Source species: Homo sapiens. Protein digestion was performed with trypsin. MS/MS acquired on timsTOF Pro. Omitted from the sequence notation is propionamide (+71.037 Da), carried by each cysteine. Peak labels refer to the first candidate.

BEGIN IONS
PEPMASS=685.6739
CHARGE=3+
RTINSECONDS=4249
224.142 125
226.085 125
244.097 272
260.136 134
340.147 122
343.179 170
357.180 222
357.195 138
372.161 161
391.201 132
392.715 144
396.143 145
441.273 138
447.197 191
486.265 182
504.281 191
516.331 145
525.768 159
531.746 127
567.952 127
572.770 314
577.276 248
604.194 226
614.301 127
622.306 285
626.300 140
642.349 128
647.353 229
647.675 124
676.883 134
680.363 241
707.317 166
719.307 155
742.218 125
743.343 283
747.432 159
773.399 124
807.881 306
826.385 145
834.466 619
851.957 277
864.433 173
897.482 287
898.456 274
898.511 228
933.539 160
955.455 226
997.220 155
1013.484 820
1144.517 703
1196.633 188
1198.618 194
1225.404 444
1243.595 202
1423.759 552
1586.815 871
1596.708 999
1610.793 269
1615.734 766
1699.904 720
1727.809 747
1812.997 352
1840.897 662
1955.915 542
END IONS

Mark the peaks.
647.353 = y5 | 392.715 = y6++ +H | 898.456 = y7 +N | 1013.484 = y8 +D | 1144.517 = y9 +M | 572.770 = y9++ | 1243.595 = y10 +V | 622.306 = y10++ | 743.343 = y12++ +NQ | 807.881 = y13++ +E | 1727.809 = y14 +L | 1840.897 = y15 +I | 1955.915 = y16 +D | 441.273 = b4 | 1596.708 = y13-H2O

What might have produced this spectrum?
VDILENQVMDNHMELVR (99%)

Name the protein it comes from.
Glutathione S-transferase Mu 5 (GSTM5, P46439), residues 97 to 113.

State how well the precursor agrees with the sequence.
The m/z calculates to 685.6714, so the error is +3.6 ppm.